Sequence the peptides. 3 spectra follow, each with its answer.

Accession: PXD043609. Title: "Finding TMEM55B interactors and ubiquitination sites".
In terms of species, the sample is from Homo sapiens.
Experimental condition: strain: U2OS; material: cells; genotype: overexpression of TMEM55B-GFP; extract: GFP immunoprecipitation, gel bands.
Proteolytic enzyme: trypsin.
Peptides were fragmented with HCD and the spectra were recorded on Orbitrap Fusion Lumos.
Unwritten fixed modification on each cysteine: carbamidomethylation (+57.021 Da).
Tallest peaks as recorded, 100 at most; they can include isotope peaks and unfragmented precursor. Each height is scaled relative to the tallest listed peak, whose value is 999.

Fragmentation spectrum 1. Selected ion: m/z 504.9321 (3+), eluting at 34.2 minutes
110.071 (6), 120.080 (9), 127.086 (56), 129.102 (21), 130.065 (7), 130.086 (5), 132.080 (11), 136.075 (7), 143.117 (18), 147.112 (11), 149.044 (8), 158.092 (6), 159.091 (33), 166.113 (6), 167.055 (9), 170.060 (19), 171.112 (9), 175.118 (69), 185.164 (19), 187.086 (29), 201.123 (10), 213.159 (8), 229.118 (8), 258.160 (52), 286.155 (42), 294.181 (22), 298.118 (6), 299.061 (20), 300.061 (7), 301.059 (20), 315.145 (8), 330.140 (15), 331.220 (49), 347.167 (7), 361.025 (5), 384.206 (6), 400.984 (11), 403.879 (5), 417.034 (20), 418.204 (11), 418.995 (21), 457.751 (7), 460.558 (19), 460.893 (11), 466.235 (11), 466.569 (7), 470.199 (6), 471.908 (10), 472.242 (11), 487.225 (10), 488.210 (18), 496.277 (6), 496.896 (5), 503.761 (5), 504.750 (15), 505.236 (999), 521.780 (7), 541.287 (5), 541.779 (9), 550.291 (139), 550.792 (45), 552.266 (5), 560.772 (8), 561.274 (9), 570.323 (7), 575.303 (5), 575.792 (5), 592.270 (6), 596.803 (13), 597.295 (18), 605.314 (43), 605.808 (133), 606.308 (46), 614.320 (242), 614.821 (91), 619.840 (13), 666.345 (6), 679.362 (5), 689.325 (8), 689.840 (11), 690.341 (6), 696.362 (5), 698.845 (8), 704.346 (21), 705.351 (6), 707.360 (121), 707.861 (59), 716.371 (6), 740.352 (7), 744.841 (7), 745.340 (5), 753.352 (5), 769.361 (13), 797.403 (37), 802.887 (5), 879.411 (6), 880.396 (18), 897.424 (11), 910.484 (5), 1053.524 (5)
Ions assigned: 175.118 y1+ +R, 331.220 y2+ +R, 166.113 y2++, 457.751 y7++, 521.780 y8++ +Q, 550.291 y9++ +G, 614.320 y10++ +Q, 707.360 y11++ +W, 471.908 y11+++, 286.155 b2+ +VW, 158.092 y1-NH3+, 679.362 y5-NH3+, 541.287 y9-H2O++, 541.779 y9-NH3++, 605.314 y10-H2O++, 605.808 y10-NH3++, 698.845 y11-NH3++, 258.160 a2+, 201.123 internal-LD-CO, 229.118 internal-LD, 315.145 internal-WQ, 110.071 immonium H, 120.080 immonium F, 159.091 immonium W, 472.242 y11+++ isotope, 550.792 y9++ isotope, 606.308 y10-NH3++ isotope, 614.821 y10++ isotope, 707.861 y11++ isotope
Peptide call: VWQGQAFHLDRR
Confidence: firm, 99%
Next best: none found

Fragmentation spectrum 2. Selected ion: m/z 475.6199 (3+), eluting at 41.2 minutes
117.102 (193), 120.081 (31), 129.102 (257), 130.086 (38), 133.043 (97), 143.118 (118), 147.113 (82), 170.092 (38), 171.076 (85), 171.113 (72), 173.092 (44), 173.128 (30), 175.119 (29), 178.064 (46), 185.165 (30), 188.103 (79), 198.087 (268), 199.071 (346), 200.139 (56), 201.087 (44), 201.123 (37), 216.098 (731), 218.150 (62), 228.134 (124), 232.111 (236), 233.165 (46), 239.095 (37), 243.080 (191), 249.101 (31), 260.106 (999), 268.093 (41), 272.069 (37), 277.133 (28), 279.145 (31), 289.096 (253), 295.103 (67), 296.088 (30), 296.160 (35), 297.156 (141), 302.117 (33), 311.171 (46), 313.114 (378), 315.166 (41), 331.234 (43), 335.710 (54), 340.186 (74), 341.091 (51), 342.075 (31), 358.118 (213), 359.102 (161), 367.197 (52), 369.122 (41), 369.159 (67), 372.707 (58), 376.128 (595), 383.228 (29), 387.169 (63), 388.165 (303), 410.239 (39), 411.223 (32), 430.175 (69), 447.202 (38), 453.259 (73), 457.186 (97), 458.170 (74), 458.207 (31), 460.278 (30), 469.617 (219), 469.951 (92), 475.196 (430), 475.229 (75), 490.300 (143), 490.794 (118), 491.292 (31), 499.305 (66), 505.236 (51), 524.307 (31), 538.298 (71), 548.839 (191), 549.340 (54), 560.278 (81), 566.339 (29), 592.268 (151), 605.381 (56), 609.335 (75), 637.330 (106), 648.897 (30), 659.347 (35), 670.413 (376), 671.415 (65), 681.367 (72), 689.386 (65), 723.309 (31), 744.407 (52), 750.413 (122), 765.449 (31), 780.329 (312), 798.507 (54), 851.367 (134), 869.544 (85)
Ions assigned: 147.113 y1+ +K, 218.150 y2+ +A, 331.234 y3+ +I, 460.278 y4+ +E, 670.413 y6+ +PL, 335.710 y6++, 798.507 y7+ +K, 869.544 y8+ +A, 499.305 y9++ +Q, 548.839 y10++ +V, 605.381 y11++ +I, 648.897 y12++ +S, 216.098 b2+ +QS, 129.102 y1-H2O+, 130.086 y1-NH3+, 200.139 y2-H2O+, 201.123 y2-NH3+, 490.300 y9-H2O++, 490.794 y9-NH3++, 198.087 b2-H2O+, 199.071 b2-NH3+, 311.171 b3-H2O+, 410.239 b4-H2O+, 411.223 b4-NH3+, 538.298 b5-H2O+, 609.335 b6-H2O+, 188.103 a2+, 469.617 parent-H2O+++, 340.186 internal-PLE, 524.307 internal-PLEIA, 469.951 parent-H2O+++ isotope, 491.292 y9-NH3++ isotope, 549.340 y10++ isotope, 671.415 y6+ isotope
Peptide call: QSIVQAKPLEIAK
Confidence: firm, 99%
Next best: none found

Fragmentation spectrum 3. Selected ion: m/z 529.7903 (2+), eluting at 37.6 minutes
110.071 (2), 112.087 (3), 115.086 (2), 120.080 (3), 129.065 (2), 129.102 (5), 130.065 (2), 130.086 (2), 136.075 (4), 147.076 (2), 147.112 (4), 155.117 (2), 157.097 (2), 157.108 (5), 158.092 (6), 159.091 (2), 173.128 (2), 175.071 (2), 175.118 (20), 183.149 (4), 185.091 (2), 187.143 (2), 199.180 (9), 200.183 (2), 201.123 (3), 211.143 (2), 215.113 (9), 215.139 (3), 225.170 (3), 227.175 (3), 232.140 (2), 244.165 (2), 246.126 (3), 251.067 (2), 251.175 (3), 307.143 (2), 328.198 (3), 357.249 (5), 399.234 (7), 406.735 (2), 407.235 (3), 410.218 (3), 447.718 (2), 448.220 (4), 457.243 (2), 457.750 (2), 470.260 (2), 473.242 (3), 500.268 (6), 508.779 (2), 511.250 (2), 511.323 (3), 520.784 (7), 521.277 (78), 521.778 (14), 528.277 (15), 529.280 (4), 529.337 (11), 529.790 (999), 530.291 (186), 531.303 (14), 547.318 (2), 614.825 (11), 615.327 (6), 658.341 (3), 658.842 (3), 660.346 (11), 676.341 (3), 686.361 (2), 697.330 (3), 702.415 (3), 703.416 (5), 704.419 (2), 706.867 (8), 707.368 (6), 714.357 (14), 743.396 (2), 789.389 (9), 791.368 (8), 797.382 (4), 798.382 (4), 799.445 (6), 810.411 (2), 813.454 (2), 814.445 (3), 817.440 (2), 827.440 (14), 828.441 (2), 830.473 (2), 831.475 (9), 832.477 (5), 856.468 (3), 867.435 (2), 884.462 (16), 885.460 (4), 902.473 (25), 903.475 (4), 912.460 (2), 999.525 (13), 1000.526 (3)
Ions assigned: 175.118 y1+ +R, 232.140 y2+ +G, 660.346 y5+ +EWL, 789.389 y6+ +E, 902.473 y7+ +L, 399.234 b3+ +RLE, 714.357 b5+ +EW, 827.440 b6+ +L, 884.462 b7+ +G, 157.108 y1-H2O+, 158.092 y1-NH3+, 215.113 y2-NH3+, 328.198 y3-NH3+, 511.250 b4-NH3+, 697.330 b5-NH3+, 810.411 b6-NH3+, 867.435 b7-NH3+, 686.361 a5+, 799.445 a6+, 856.468 a7+, 520.784 parent-H2O++, 521.277 parent-NH3++, 529.790 parent++, 112.087 immonium R-NH3, 159.091 immonium W, 521.778 parent-NH3++ isotope, 530.291 parent++ isotope, 828.441 b6+ isotope, 885.460 b7+ isotope, 903.475 y7+ isotope
Peptide call: RLEEWLGR
Confidence: firm, 99%
Next best: none found